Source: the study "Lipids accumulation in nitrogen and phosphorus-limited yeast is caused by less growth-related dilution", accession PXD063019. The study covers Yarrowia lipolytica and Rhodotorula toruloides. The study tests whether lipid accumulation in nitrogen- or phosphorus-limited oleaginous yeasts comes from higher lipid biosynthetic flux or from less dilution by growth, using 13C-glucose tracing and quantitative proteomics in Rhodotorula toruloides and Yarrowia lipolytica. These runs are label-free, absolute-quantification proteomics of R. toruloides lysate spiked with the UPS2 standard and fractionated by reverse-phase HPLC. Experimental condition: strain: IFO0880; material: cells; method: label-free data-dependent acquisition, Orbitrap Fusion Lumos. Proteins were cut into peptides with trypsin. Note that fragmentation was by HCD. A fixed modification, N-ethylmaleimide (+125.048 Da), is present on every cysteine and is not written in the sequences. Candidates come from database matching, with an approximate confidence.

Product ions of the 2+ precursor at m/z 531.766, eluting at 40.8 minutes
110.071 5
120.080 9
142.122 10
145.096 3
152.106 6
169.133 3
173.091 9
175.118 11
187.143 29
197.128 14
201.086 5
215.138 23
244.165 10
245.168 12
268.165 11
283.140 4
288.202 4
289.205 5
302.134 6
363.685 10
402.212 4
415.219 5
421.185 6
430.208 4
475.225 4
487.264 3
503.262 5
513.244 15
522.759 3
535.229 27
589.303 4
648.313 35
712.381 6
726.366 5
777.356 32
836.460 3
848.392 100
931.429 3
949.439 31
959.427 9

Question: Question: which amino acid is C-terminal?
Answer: Arginine, symbol R.

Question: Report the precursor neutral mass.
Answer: 1061.517 Da, which is the difference m/z − 1.00728 multiplied by 2.

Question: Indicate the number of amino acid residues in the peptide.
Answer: Peptide length = 9 residues.

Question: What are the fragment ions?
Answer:
y1: 175.118
y3: 421.185
y4: 535.229
y5: 648.313
y6: 777.356
y7: 848.392
y8: 949.439
y8++: 475.225
b2: 215.138
b4: 415.219
y8-H2O: 931.429
b2-H2O: 197.128
b3-H2O: 268.165
a2: 187.143
prec-H2O++: 522.759
int. TA-CO: 145.096
int. TA: 173.091
int. AE: 201.086
int. TAE: 302.134

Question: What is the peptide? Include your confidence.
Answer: LTAEINMDR
Probability correct: 0.99